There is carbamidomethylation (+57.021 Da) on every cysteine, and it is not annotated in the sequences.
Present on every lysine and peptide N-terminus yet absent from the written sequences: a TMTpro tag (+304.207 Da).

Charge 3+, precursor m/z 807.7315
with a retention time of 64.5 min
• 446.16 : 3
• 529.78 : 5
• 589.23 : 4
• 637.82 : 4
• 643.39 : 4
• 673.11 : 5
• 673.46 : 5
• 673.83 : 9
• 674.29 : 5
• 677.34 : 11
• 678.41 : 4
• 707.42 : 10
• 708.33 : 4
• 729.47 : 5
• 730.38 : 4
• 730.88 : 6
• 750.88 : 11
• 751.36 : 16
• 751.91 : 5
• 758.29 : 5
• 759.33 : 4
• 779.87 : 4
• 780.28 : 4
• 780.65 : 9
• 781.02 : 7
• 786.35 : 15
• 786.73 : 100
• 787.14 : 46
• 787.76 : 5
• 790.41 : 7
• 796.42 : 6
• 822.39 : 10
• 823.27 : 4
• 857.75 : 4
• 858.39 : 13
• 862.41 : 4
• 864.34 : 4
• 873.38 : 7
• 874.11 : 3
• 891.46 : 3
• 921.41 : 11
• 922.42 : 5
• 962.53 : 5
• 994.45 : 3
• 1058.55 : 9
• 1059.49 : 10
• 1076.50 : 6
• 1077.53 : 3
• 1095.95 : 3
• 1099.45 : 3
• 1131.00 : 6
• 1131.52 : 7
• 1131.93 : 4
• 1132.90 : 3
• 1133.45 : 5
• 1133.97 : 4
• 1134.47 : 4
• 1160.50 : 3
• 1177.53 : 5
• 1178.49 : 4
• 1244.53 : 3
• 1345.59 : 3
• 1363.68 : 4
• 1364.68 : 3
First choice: DAADITGQTWHVDGGM(+15.99)TIGR
Confidence in the match: 99%
Mods: oxidation on M16; Mass error: +0.5 ppm; Bonds covered: 9 of 19; Protein match: 3-oxoacyl-[acyl-carrier protein] reductase (KY5_0707, A0A291Q2K7)
What each peak is:
529.78,y(10)²⁺
677.34,b(4)
678.41,b(4) isotope
707.42,y(7)
708.33,y(7) isotope
751.36,b(11)²⁺
790.41,b(5)
822.39,y(8)
823.27,y(8) isotope
858.39,b(13)²⁺
891.46,b(6)
921.41,y(9)
922.42,y(9) isotope
1058.55,y(10)
1059.49,b(8)-NH3
1076.50,b(8)
1077.53,b(8) isotope
1177.53,b(9)
1178.49,b(9) isotope
1244.53,y(11)
1345.59,y(12)
1363.68,b(10)
1364.68,b(10) isotope

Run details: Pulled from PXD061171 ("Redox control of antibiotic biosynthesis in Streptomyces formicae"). This sample is of Streptomyces formicae origin. Conditions of this sample: material: whole-cell biomass; medium: SFM agar; time: 5 days growth. Protein cleavage by trypsin. Data were collected with CID fragmentation on Orbitrap Eclipse. Fragment tolerance: 0.5 m/z.